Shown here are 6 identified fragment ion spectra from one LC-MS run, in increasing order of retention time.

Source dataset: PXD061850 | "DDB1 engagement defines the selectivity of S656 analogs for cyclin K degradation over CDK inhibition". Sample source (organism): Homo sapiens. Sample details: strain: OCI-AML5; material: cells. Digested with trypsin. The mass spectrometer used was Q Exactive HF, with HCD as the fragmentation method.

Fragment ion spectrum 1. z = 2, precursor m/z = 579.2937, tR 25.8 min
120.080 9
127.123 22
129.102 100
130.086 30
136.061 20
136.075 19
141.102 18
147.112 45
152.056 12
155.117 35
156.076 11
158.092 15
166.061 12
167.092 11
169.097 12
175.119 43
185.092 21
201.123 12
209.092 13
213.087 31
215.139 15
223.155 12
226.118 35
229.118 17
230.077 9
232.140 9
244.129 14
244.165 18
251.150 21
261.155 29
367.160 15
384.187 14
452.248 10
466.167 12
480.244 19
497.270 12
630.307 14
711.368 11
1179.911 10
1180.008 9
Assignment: (+26)-KNDLVDADNK (fairly high)
Mods: an acetaldehyde adduct on the N-terminus
Intensity explained: 46%
Protein match: Eukaryotic translation initiation factor 2D (EIF2D, P41214)
Location: 421-430
Precursor neutral mass: 1156.573 Da
Fragment assignments:
120.080 9 none
127.123 22 a1
129.102 100 y1-18
130.086 30 y1-17
136.061 20 none
136.075 19 none
141.102 18 none
147.112 45 y1
152.056 12 none
155.117 35 b1
156.076 11 none
158.092 15 none
166.061 12 none
167.092 11 none
169.097 12 none
175.119 43 none
185.092 21 none
201.123 12 none
209.092 13 none
213.087 31 none
215.139 15 none
223.155 12 none
226.118 35 none
229.118 17 none
230.077 9 none
232.140 9 none
244.129 14 y2-17
244.165 18 none
251.150 21 b2-18
261.155 29 y2
367.160 15 b3-17
384.187 14 b3
452.248 10 none
466.167 12 none
480.244 19 b4-17
497.270 12 b4
630.307 14 none
711.368 11 b6
1179.911 10 none
1180.008 9 none

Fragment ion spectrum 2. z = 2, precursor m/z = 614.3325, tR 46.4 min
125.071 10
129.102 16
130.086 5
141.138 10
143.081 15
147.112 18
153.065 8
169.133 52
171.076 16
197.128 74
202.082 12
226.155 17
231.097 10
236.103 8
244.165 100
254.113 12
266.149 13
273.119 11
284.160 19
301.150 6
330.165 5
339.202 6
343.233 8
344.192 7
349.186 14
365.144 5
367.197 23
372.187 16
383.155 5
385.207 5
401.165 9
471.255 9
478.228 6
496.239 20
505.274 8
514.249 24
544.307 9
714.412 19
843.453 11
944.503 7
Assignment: (+26)-LGSTEVASNVPK (fairly high)
Mods: an acetaldehyde adduct on the N-terminus
Intensity explained: 77%
Protein match: YTH domain-containing family protein 2 (YTHDF2, Q9Y5A9)
Location: 194-205
Precursor neutral mass: 1226.650 Da
Fragment assignments:
125.071 10 none
129.102 16 y1-18
130.086 5 y1-17
141.138 10 none
143.081 15 none
147.112 18 y1
153.065 8 none
169.133 52 a2
171.076 16 none
197.128 74 b2
202.082 12 int SN
226.155 17 y2-18
231.097 10 int TE
236.103 8 none
244.165 100 y2
254.113 12 none
266.149 13 b3-18
273.119 11 int ASN
284.160 19 b3
301.150 6 int SNV
330.165 5 int TEV
339.202 6 none
343.233 8 y3
344.192 7 none
349.186 14 none
365.144 5 none
367.197 23 b4-18
372.187 16 int VASN
383.155 5 none
385.207 5 b4
401.165 9 none
471.255 9 none
478.228 6 none
496.239 20 b5-18
505.274 8 none
514.249 24 b5
544.307 9 y5
714.412 19 y7
843.453 11 y8
944.503 7 y9

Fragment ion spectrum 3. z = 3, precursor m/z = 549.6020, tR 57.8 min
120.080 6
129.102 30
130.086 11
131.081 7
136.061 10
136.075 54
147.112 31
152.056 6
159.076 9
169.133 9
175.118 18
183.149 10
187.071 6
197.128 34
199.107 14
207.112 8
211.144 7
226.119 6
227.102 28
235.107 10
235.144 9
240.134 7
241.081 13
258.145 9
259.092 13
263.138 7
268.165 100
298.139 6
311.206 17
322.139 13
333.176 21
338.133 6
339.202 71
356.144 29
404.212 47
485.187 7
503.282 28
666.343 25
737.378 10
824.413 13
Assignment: (+26)-LGAAPEEESAYVAGEK (fairly high)
Mods: an acetaldehyde adduct on the N-terminus
Intensity explained: 92%
Protein match: NSFL1 cofactor p47 (NSFL1C, Q9UNZ2)
Location: 157-172
Precursor neutral mass: 1645.784 Da
Fragment assignments:
120.080 6 none
129.102 30 y1-18
130.086 11 y1-17
131.081 7 int SA-28
136.061 10 none
136.075 54 immonium Y
147.112 31 y1
152.056 6 none
159.076 9 int SA
169.133 9 a2
175.118 18 none
183.149 10 none
187.071 6 int GE
197.128 34 b2
199.107 14 int PE-28
207.112 8 int AY-28
211.144 7 none
226.119 6 none
227.102 28 int PE
235.107 10 int AY
235.144 9 int YV-28
240.134 7 int AAP
241.081 13 int EE-18
258.145 9 y2-18
259.092 13 int EE
263.138 7 int YV
268.165 100 b3
298.139 6 int APE
311.206 17 a4
322.139 13 int SAY
333.176 21 y3
338.133 6 int PEE-18
339.202 71 b4
356.144 29 int PEE
404.212 47 y4
485.187 7 int PEEE
503.282 28 y5
666.343 25 y6
737.378 10 y7
824.413 13 y8

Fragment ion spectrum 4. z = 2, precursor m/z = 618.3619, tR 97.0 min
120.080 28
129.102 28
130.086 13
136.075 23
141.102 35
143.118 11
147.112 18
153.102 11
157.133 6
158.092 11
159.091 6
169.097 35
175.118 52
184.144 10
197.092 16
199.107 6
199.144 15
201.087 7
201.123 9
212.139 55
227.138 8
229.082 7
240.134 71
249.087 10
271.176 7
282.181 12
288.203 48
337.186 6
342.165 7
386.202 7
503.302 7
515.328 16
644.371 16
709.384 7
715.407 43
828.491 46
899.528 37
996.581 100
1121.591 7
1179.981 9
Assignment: (+26)-VNPALAELNLR (fairly high)
Mods: an acetaldehyde adduct on the N-terminus
Intensity explained: 70%
Protein match: Ribonuclease inhibitor (RNH1, P13489)
Location: 54-64
Precursor neutral mass: 1234.709 Da
Fragment assignments:
120.080 28 none
129.102 28 none
130.086 13 none
136.075 23 none
141.102 35 int PA-28
143.118 11 none
147.112 18 none
153.102 11 none
157.133 6 none
158.092 11 y1-17
159.091 6 none
169.097 35 int PA
175.118 52 y1
184.144 10 none
197.092 16 none
199.107 6 none
199.144 15 none
201.087 7 int AE
201.123 9 none
212.139 55 a2
227.138 8 none
229.082 7 none
240.134 71 b2
249.087 10 none
271.176 7 y2-17
282.181 12 int PAL
288.203 48 y2
337.186 6 b3
342.165 7 none
386.202 7 none
503.302 7 b5-18
515.328 16 y4
644.371 16 y5
709.384 7 none
715.407 43 y6
828.491 46 y7
899.528 37 y8
996.581 100 y9
1121.591 7 none
1179.981 9 none

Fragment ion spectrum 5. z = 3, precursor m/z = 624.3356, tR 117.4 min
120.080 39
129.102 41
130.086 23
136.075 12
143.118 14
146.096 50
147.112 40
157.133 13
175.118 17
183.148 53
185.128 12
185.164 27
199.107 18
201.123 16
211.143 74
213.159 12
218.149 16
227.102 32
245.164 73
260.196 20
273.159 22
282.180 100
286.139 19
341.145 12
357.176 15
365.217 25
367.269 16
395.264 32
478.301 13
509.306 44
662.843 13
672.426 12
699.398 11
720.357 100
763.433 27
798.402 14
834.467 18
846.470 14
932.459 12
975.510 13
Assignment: (+26)-LAALNPESNTAGLDIFAK (fairly high)
Mods: an acetaldehyde adduct on the N-terminus
Intensity explained: 62%
Protein match: Chloride intracellular channel protein 1 (CLIC1, O00299)
Location: 96-113
Precursor neutral mass: 1869.985 Da
Fragment assignments:
120.080 39 immonium F
129.102 41 y1-18
130.086 23 y1-17
136.075 12 none
143.118 14 none
146.096 50 none
147.112 40 y1
157.133 13 int AL-28
175.118 17 none
183.148 53 a2
185.128 12 int AL
185.164 27 none
199.107 18 int PE-28
201.123 16 y2-17
211.143 74 b2
213.159 12 none
218.149 16 y2
227.102 32 int PE
245.164 73 none
260.196 20 none
273.159 22 none
282.180 100 b3
286.139 19 int GLD
341.145 12 int NPE
357.176 15 int AGLD
365.217 25 y3
367.269 16 a4
395.264 32 b4
478.301 13 y4
509.306 44 b5
662.843 13 none
672.426 12 none
699.398 11 none
720.357 100 none
763.433 27 y7
798.402 14 none
834.467 18 y8
846.470 14 none
932.459 12 none
975.510 13 none

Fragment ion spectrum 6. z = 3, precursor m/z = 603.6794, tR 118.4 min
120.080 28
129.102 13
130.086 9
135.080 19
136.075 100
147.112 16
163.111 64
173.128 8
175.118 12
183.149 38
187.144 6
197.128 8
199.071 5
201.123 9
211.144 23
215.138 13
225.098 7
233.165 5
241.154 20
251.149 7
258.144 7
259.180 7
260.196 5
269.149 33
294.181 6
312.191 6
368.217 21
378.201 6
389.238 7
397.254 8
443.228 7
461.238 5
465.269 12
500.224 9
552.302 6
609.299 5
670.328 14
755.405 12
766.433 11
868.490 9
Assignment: (+26)-IEVPLYSLLEQTHLK (fairly high)
Mods: an acetaldehyde adduct on the N-terminus
Intensity explained: 60%
Protein match: Heat shock protein 105 kDa (HSPH1, Q92598)
Location: 317-331
Precursor neutral mass: 1808.016 Da
Fragment assignments:
120.080 28 none
129.102 13 y1-18
130.086 9 y1-17
135.080 19 none
136.075 100 immonium Y
147.112 16 y1
163.111 64 none
173.128 8 int SL-28
175.118 12 none
183.149 38 int PL-28
187.144 6 none
197.128 8 int VP
199.071 5 none
201.123 9 int SL
211.144 23 int PL
215.138 13 none
225.098 7 none
233.165 5 none
241.154 20 a2
251.149 7 int HL
258.144 7 none
259.180 7 none
260.196 5 y2
269.149 33 b2
294.181 6 none
312.191 6 none
368.217 21 b3
378.201 6 y6(2+)
389.238 7 none
397.254 8 y3
443.228 7 none
461.238 5 int PLYS
465.269 12 b4
500.224 9 none
552.302 6 none
609.299 5 none
670.328 14 none
755.405 12 y6
766.433 11 none
868.490 9 y7